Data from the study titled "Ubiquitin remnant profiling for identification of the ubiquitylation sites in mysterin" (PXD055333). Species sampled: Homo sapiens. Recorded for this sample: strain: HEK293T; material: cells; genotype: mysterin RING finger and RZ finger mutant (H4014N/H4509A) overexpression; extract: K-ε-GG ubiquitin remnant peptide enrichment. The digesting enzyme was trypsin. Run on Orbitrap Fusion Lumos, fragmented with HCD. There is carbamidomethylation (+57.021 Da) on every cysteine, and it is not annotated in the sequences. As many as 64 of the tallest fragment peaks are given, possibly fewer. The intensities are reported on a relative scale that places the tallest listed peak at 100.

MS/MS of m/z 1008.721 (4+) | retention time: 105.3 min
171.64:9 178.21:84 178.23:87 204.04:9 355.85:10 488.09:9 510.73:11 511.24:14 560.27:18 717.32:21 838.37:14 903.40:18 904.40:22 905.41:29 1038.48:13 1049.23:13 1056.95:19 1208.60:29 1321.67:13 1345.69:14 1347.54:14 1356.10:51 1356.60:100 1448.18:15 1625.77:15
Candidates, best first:
- KYSNEDTLSVALPYFWEHFDKDGWSLWYSEYR | low
Matched peaks: 510.73 = b9-H2O²⁺, 511.24 = b9-NH3²⁺, 560.27 = b10-H2O²⁺, 717.32 = y5, 838.37 = b7, 903.40 = y6, 904.40 = y20³⁺, 1038.48 = b9, 1208.60 = b11, 1321.67 = b12, 1356.10 = y20²⁺, 1356.60 = y20²⁺ 13C, 1448.18 = y22²⁺